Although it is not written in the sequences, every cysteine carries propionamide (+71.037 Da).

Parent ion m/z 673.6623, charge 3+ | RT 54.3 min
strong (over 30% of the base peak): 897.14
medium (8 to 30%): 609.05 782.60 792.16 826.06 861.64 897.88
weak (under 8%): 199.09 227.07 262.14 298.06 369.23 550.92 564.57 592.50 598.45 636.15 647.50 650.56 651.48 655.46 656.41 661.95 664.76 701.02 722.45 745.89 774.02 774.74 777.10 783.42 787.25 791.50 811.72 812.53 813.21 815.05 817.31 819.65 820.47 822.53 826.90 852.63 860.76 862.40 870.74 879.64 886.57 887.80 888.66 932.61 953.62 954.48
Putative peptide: ILAASYCNIHGLWEDSR (99%)
Modified residues: only the fixed ones
Molecular formula: C89H135N25O27S
Calculated mass: 2017.9680 Da
Precursor error: -1.4 ppm
Intensity explained: 57%
Bond coverage: 7 of 16
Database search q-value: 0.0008
Precursor neutral mass: 2017.965 Da
Order not fixed by the main ion series: C7-D15, S16-R17
Labelled peaks:
mz,ion
227.07,b2
598.45,y15^3
636.15,y16^3
655.46,b12-H2O^2
701.02,y11^2
782.60,y12^2
826.06,y13^2
861.64,y14^2
879.64,b15^2
897.14,y15^2
953.62,y16^2

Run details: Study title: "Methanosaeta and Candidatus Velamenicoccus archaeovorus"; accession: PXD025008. Metaproteomics of a methanogenic limonene-degrading enrichment culture containing Methanosaeta and the Omnitrophica (OP3) epibiont Candidatus Velamenicoccus archaeovorus, to study its predatory metabolism. Two replicate cultures were split by differential centrifugation into three cell fractions (10kS cells, 100S aggregates, 100S cells), each separated by SDS-PAGE into 10 gel slices. Proteins were subjected to digestion with trypsin. The peptide ions were fragmented by CID; the mass spectrometer was LTQ Orbitrap Velos. Fragment masses are of low resolution, good to about 0.5 m/z.